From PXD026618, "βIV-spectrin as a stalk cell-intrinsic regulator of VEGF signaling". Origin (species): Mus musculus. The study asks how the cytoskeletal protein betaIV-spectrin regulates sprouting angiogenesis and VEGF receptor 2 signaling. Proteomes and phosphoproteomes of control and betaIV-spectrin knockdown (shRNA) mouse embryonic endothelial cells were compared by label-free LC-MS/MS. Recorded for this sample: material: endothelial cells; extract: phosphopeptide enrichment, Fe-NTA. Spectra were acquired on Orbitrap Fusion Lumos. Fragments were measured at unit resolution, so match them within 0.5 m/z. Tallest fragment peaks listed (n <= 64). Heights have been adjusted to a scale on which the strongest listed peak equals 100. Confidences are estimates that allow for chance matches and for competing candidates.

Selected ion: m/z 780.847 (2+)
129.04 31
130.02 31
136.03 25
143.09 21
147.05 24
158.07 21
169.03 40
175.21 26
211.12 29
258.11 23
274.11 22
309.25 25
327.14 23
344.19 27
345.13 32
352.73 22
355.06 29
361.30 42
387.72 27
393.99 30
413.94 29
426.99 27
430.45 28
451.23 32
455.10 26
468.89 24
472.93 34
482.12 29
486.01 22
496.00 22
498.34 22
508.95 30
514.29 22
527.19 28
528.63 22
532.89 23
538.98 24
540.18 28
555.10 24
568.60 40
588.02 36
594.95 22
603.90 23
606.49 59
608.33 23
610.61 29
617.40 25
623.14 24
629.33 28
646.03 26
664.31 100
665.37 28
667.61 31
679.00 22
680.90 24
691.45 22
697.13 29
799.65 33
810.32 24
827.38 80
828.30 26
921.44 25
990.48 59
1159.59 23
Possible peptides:
- ESQQYYHS(ph)LAVR - 0.99
Calculated monoisotopic mass: 1559.6770 Da
Backbone bonds with an ion: 3 of 11
Taxon: Mus musculus
Fragment assignments: 175.21 y1+, 274.11 y2+, 472.93 b4+, 158.07 y1-NH3+, 527.19 y5-H3PO4+, 664.31 y6-H3PO4+, 827.38 y7-H3PO4+, 990.48 y8-H3PO4+, 667.61 y11-H3PO4++, 455.10 b4-H2O+, 327.14 b3-H2O+ or y3-H2O+, 345.13 b3+ or y3+, 608.33 y5-NH3+ or a5+, 136.03 immonium Y, 665.37 y6-H3PO4+ isotope, 828.30 y7-H3PO4+ isotope